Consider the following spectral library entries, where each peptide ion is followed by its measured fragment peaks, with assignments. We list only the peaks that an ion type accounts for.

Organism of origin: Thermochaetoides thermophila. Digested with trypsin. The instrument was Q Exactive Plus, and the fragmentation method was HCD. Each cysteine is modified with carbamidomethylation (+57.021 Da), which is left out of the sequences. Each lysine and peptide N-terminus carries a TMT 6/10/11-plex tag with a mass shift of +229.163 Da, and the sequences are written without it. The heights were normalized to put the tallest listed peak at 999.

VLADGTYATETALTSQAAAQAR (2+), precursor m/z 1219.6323
> 175.118  178 <y1>
> 230.169  690 <whole tag>
> 301.243  336 <a1>
> 329.238  562 <b1>
> 442.322  394 <b2>
> 445.252  79 <y4>
> 513.356  288 <b3>
> 628.385  999 <b4>
> 685.406  81 <b5>
> 786.455  281 <b6>
> 897.437  60 <y18-NH3^2>
> 903.458  146 <y9>
> 949.516  198 <b7>
> 1016.541  129 <y10>
> 1020.555  271 <b8>
> 1087.579  148 <y11>
> 1121.590  126 <b9>
> 1188.628  313 <y12>
> 1210.635  275 <p-H2O^2>
> 1250.639  149 <b10>
> 1317.676  111 <y13>
> 1351.689  93 <b11>
> 1418.713  263 <y14>
> 1489.746  268 <y15>
> 1652.816  119 <y16>
> 1810.889  231 <y18>
Assignment confidence: near certain

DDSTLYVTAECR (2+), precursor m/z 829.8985
> 112.086  62 <imm R-NH3>
> 133.042  40 <imm C(cam)>
> 136.075  154 <imm Y>
> 158.092  121 <y1-NH3>
> 175.118  318 <y1>
> 230.170  345 <whole tag>
> 302.133  32 <int(TAE)>
> 318.122  317 <y2-NH3>
> 335.149  935 <y2>
> 345.196  362 <b1>
> 361.116  35 <int(AEC)>
> 447.164  68 <y3-NH3>
> 460.223  896 <b2>
> 464.191  56 <y3>
> 518.204  89 <y4-NH3>
> 519.258  56 <a3>
> 535.230  147 <y4>
> 547.255  202 <b3>
> 619.248  126 <y5-NH3>
> 620.305  102 <a4>
> 630.294  83 <b4-H2O>
> 636.274  257 <y5>
> 648.302  386 <b4>
> 733.392  150 <a5>
> 735.345  230 <y6>
> 743.376  92 <b5-H2O>
> 761.386  848 <b5>
> 820.892  496 <p-H2O^2>
> 881.380  36 <y7-NH3>
> 896.452  120 <a6>
> 898.407  385 <y7>
> 906.436  44 <b6-H2O>
> 924.450  999 <b6>
> 995.526  44 <a7>
> 1011.489  222 <y8>
> 1023.518  639 <b7>
> 1106.554  149 <b8-H2O>
> 1112.536  241 <y9>
> 1124.564  238 <b8>
> 1167.610  39 <a9>
> 1177.600  113 <b9-H2O>
> 1195.601  139 <b9>
> 1199.569  983 <y10>
> 1314.598  404 <y11>
> 1324.644  343 <b10>
Assignment confidence: near certain

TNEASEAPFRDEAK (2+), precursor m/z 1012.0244
> 230.170  235 <whole tag>
> 303.221  25 <a1>
> 331.217  59 <b1>
> 376.275  73 <y1>
> 417.265  16 <a2>
> 445.259  52 <b2>
> 447.312  94 <y2>
> 546.308  69 <y7^2>
> 558.343  17 <y3-H2O>
> 574.302  146 <b3>
> 576.354  158 <y3>
> 581.822  159 <y8^2>
> 617.343  20 <a4>
> 645.339  74 <b4>
> 666.841  16 <b10^2>
> 673.367  17 <y4-H2O>
> 691.382  56 <y4>
> 724.351  83 <b11^2>
> 725.379  97 <y11^2>
> 732.373  66 <b5>
> 788.875  82 <b12^2>
> 789.898  21 <y12^2>
> 824.394  41 <b13^2>
> 838.410  16 <y13-NH3^2>
> 838.912  22 <y13-NH3^2 13C>
> 846.919  32 <y13^2>
> 861.414  197 <b6>
> 904.458  19 <a7>
> 932.450  148 <b7>
> 1003.020  446 <p-H2O^2>
> 1003.516  999 <p-NH3^2>
> 1074.577  69 <y7-NH3>
> 1091.601  129 <y7>
> 1162.637  203 <y8>
> 1291.681  39 <y9>
> 1332.676  24 <b10>
> 1378.709  79 <y10>
> 1447.700  118 <b11>
> 1449.752  108 <y11>
> 1548.743  24 <a12>
> 1576.740  46 <b12>
> 1578.792  29 <y12>
> 1647.784  34 <b13>
> 1692.836  37 <y13>
Assignment confidence: near certain

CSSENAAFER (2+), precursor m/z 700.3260
> 102.055  28 <imm E>
> 112.087  85 <imm R-NH3>
> 120.080  315 <imm F>
> 157.107  29 <y1-H2O>
> 158.092  130 <y1-NH3>
> 175.118  955 <y1>
> 191.118  28 <int(AF-CO)>
> 219.112  42 <int(AF)>
> 230.169  534 <whole tag>
> 249.123  62 <int(FE-CO)>
> 277.117  114 <int(FE)>
> 287.134  168 <y2-NH3>
> 304.161  74 <y2>
> 362.205  213 <a1>
> 390.199  381 <b1>
> 434.202  168 <y3-NH3>
> 449.237  69 <a2>
> 451.228  61 <y3>
> 477.233  132 <b2>
> 522.265  95 <y4>
> 536.270  38 <a3>
> 546.255  36 <b3-H2O>
> 564.263  135 <b3>
> 593.304  70 <y5>
> 665.314  77 <a4>
> 690.321  39 <y6-NH3>
> 691.321  383 <p-H2O^2>
> 691.817  387 <p-NH3^2>
> 693.306  424 <b4>
> 707.344  369 <y6>
> 779.352  29 <a5>
> 807.350  524 <b5>
> 836.388  68 <y7>
> 850.391  130 <a6>
> 860.375  32 <b6-H2O>
> 878.386  669 <b6>
> 921.428  80 <a7>
> 923.421  181 <y8>
> 931.420  35 <b7-H2O>
> 932.397  75 <b7-NH3>
> 949.422  999 <b7>
> 992.445  36 <y9-H2O>
> 1010.451  670 <y9>
> 1068.497  68 <a8>
> 1079.468  43 <b8-NH3>
> 1096.492  300 <b8>
> 1197.534  75 <a9>
> 1225.524  460 <b9>
Assignment confidence: near certain